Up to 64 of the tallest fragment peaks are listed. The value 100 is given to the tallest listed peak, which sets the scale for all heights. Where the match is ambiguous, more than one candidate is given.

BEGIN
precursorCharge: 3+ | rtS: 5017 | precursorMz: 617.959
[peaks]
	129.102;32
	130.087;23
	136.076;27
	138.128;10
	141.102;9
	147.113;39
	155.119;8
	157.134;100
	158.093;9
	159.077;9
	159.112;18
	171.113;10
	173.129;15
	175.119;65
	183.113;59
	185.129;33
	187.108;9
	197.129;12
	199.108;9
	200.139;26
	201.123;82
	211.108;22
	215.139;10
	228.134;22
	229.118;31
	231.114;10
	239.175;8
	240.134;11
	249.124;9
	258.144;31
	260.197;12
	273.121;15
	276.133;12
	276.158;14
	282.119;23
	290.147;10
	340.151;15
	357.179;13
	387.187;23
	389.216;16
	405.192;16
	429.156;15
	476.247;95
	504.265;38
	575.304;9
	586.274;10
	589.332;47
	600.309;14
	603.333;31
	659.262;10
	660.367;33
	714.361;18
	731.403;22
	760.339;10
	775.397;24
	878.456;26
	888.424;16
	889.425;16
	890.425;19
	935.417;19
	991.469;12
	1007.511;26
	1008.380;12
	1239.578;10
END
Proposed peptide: AISGHM[+15.9949]FTTDDALSVDR
Confidence in the match: 0.99
Formula: C77H122N22O29S
Calculated monoisotopic mass: 1850.8469 Da
Explained intensity: 41%
Backbone bonds with an ion: 12 of 16
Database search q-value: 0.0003
Protein: Multidrug resistance-associated protein 5 (mrp-5, G5EE72)
Location: 530-546
Observed mass: 1850.855 Da
Explained peaks:
157.134,a2
476.247,y4
175.119,y1
589.332,y5
185.129,b2
660.367,y6
258.144,int ISG
775.397,y7
387.187,int DALS
282.119,int SGH
890.425,y8
389.216,y3
429.156,int SGHM[+15.9949]
273.121,y2-NH3
991.469,y9
240.134,int ISG-H2O
1239.578,y11
290.147,y2
760.339,b7
158.093,y1-NH3

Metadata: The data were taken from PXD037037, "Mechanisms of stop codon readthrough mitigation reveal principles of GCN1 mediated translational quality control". Species in the dataset: Caenorhabditis elegans and Homo sapiens. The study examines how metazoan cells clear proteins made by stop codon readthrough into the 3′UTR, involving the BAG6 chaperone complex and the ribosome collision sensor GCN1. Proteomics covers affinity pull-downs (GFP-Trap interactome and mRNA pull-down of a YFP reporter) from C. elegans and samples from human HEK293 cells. Protease used: trypsin. The peptide ions were fragmented by HCD; the mass spectrometer was Q Exactive HF.